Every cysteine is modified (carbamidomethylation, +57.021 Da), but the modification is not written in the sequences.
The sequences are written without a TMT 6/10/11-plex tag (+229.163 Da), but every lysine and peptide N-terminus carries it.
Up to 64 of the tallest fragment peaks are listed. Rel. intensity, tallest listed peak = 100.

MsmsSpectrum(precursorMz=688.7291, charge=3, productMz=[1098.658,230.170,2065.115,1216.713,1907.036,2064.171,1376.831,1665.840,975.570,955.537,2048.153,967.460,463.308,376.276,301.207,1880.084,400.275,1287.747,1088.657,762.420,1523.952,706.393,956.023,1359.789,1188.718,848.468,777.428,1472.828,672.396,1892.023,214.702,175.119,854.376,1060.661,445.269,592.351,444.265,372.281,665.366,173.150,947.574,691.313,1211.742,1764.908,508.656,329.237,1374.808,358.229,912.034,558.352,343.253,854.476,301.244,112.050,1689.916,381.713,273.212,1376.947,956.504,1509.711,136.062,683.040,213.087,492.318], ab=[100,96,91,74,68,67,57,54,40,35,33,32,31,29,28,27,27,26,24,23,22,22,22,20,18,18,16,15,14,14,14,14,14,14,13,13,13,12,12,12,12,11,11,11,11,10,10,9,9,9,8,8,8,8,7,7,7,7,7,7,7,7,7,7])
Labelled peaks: y1 +K (376.276), y2 +S (463.308), y3 +E (592.351), y4 +N (706.393), y5 +A (777.428), y6 +A (848.468), b1 +Q (358.229), b4 +MKE (975.570), b5 +L (1088.657), b6 +Q (1216.713), b7 +A (1287.747), b9 +AN (1472.828), y11-NH3 (1689.916), a4 (947.574), a5 (1060.661), a6 (1188.718), prec (2064.171), tag ion (230.170)
Shortlist:
- QMKELQAANESK | 0.99
Modified residues: only the fixed ones
Chemical formula: C80[13C]12H157N20[15N]3O27S
Mass error: +0.1 ppm
Intensity explained: 36%
Bond coverage: 9 of 11
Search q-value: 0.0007
Protein match: Switch-associated protein 70 (SWAP70, Q9UH65)
Precursor neutral mass: 2063.165 Da
Order taken from the database: M2-E4

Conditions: The sample was sourced from Homo sapiens. Sample conditions: material: esophageal biopsy; multiplexed: Barrett's esophagus, paired adjacent normal and non-Barrett's control biopsies. Enzyme used for proteolysis: trypsin. The instrument in this experiment was Q Exactive HF-X. Peaks come from MaxQuant's processed lists, in which most multiply charged fragments are given as 1+.